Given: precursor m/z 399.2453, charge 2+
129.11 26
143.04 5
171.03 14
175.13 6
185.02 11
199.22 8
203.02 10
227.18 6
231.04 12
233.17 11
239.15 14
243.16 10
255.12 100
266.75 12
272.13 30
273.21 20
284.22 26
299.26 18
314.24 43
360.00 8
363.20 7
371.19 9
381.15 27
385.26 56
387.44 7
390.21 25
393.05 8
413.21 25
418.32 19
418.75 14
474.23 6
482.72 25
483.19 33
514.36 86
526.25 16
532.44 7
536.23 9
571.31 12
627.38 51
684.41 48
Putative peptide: LGLELPR
Confidence in the match: confident, 99%
Also possible: none close
Modifications: none
Monoisotopic mass: 796.4807 Da
Mass error: -5.8 ppm
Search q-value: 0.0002
Source protein: Cyclic nucleotide-binding domain-containing protein (AB1Y20_019843, A0AB34JVM0)
Protein positions: 233-239
Species: Prymnesium parvum
Order not shown by the fragments: none
What each peak is: a2 143.04 | b2 171.03 | y1 175.13 | y2-NH3 255.12 | y2 272.13 | b3 284.22 | y5(2+) 314.24 | y3 385.26 | parent-H2O(2+) 390.21 | b4 413.21 | y4 514.36 | b5 526.25 | y5 627.38 | y6 684.41

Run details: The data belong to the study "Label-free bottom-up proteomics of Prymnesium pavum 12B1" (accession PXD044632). Organism: Prymnesium parvum. Conditions of this sample: strain: 12B1; material: lyophilized cell pellet; extract: tryptic peptides (urea/SDS lysate). The peptides come from proteins digested with trypsin. MS/MS on Orbitrap Fusion, fragmentation by CID. Low-resolution MS/MS; allow 0.5 m/z on fragment masses.